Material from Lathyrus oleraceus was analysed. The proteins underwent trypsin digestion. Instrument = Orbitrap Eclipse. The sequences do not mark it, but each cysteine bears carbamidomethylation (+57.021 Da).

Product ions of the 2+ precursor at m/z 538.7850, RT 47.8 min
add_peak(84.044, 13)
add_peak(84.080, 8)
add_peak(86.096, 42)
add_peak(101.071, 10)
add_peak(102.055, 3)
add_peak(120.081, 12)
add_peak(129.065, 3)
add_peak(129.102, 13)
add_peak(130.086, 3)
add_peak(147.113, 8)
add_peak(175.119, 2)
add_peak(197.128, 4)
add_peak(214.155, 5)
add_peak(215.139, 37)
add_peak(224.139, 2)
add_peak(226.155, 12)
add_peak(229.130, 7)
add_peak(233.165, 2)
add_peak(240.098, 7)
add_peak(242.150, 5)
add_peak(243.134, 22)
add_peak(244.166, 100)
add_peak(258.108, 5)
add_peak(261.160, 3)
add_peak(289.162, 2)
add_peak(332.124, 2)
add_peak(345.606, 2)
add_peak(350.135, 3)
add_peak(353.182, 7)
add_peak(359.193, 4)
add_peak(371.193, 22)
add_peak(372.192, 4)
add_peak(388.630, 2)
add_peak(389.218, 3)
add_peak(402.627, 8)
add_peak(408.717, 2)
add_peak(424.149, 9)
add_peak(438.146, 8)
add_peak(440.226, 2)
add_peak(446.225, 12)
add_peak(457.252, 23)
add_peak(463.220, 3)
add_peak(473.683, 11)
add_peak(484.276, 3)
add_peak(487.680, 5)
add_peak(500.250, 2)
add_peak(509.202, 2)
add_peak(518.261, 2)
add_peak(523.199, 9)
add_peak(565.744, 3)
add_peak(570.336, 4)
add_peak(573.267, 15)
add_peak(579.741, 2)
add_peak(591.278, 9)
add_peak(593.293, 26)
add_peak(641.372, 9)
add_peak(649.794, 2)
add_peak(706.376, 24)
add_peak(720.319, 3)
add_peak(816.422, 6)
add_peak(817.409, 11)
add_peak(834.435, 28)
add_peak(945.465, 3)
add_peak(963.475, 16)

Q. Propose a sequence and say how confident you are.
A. IEQLFSDPK
Estimated confidence: 99%
Next best: n/a

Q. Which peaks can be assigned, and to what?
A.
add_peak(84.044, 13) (E-H2O immonium)
add_peak(84.080, 8) (K-NH3 immonium)
add_peak(86.096, 42) (L/I immonium)
add_peak(101.071, 10) (Q immonium)
add_peak(102.055, 3) (E immonium)
add_peak(120.081, 12) (F immonium)
add_peak(129.065, 3) (n/a)
add_peak(129.102, 13) (y1-H2O)
add_peak(130.086, 3) (y1-NH3)
add_peak(147.113, 8) (y1)
add_peak(175.119, 2) (n/a)
add_peak(197.128, 4) (n/a)
add_peak(214.155, 5) (internal-QL-CO)
add_peak(215.139, 37) (a2)
add_peak(224.139, 2) (n/a)
add_peak(226.155, 12) (y2-H2O)
add_peak(229.130, 7) (n/a)
add_peak(233.165, 2) (internal-LF-CO)
add_peak(240.098, 7) (internal-EQ-H2O)
add_peak(242.150, 5) (internal-QL)
add_peak(243.134, 22) (b2)
add_peak(244.166, 100) (y2)
add_peak(258.108, 5) (internal-EQ)
add_peak(261.160, 3) (internal-LF)
add_peak(289.162, 2) (n/a)
add_peak(332.124, 2) (internal-FSD-H2O)
add_peak(345.606, 2) (n/a)
add_peak(350.135, 3) (internal-FSD)
add_peak(353.182, 7) (b3-H2O)
add_peak(359.193, 4) (y3)
add_peak(371.193, 22) (b3)
add_peak(372.192, 4) (n/a)
add_peak(388.630, 2) (n/a)
add_peak(389.218, 3) (internal-QLF)
add_peak(402.627, 8) (n/a)
add_peak(408.717, 2) (y7-H2O^2)
add_peak(424.149, 9) (n/a)
add_peak(438.146, 8) (n/a)
add_peak(440.226, 2) (n/a)
add_peak(446.225, 12) (y4)
add_peak(457.252, 23) (n/a)
add_peak(463.220, 3) (internal-LFSD)
add_peak(473.683, 11) (n/a)
add_peak(484.276, 3) (b4)
add_peak(487.680, 5) (n/a)
add_peak(500.250, 2) (n/a)
add_peak(509.202, 2) (n/a)
add_peak(518.261, 2) (internal-EQLF)
add_peak(523.199, 9) (n/a)
add_peak(565.744, 3) (n/a)
add_peak(570.336, 4) (n/a)
add_peak(573.267, 15) (n/a)
add_peak(579.741, 2) (n/a)
add_peak(591.278, 9) (n/a)
add_peak(593.293, 26) (y5)
add_peak(641.372, 9) (n/a)
add_peak(649.794, 2) (n/a)
add_peak(706.376, 24) (y6)
add_peak(720.319, 3) (n/a)
add_peak(816.422, 6) (y7-H2O)
add_peak(817.409, 11) (y7-NH3)
add_peak(834.435, 28) (y7)
add_peak(945.465, 3) (y8-H2O)
add_peak(963.475, 16) (y8)